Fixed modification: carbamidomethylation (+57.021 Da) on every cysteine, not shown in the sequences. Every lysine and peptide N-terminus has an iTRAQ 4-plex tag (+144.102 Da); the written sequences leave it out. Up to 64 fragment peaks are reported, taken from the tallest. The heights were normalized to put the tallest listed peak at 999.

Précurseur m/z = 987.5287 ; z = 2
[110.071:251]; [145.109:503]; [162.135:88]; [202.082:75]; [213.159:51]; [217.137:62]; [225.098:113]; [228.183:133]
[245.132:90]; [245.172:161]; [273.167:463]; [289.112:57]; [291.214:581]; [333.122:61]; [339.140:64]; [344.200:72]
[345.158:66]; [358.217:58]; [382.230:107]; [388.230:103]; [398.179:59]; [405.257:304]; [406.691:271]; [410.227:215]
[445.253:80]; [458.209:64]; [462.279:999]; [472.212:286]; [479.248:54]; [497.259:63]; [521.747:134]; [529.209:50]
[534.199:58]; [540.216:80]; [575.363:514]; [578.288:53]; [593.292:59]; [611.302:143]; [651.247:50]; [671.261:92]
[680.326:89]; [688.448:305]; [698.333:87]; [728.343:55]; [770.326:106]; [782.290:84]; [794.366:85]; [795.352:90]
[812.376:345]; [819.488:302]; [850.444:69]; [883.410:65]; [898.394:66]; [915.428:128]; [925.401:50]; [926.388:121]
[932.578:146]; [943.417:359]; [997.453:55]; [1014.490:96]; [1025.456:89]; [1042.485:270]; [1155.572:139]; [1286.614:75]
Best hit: QHSNSNMVIMLIGNK (secure)
PTMs: only the fixed ones
Elemental formula: C78[13C]6H144N24[15N]2O24S2
Precursor mass error: -0.1 ppm
Explained intensity: 86%
Protein: Ras-related protein Rab-2A (Rab2a, P53994)
Residues: 106-120
Observed mass: 1973.043 Da
Explained peaks:
  110.071 immonium H
  145.109 cleaved tag
  202.082 SN internal
  213.159 VI internal
  217.137 IM-CO internal
  225.098 HS internal
  245.132 IM internal
  245.172 a1
  273.167 b1
  289.112 SNS internal
  291.214 y1
  333.122 SNM internal
  339.140 HSN internal
  344.200 MVI internal
  345.158 NMV internal
  358.217 IML internal
  382.230 a2
  388.230 y2-NH3
  405.257 y2
  410.227 b2
  445.253 y3-NH3
  462.279 y3
  472.212 b7^2
  479.248 b3-H2O
  497.259 b3
  521.747 b8^2
  575.363 y4
  578.288 b9^2
  593.292 b4-H2O
  611.302 b4
  680.326 b5-H2O
  688.448 y5
  698.333 b5
  794.366 b6-H2O
  795.352 b6-NH3
  812.376 b6
  819.488 y6
  915.428 a7
  925.401 b7-H2O
  926.388 b7-NH3
  932.578 y7
  943.417 b7
  1014.490 a8
  1025.456 b8-NH3
  1042.485 b8
  1155.572 b9
  1286.614 b10

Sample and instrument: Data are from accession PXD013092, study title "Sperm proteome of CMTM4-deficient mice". Organism of origin: Mus musculus. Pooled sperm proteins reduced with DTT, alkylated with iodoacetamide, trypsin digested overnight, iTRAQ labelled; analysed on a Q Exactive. Conditions of this sample: material: sperm; itraq mix: Cmtm4 knockout and wild type. Protease: trypsin. Source instrument: Q Exactive.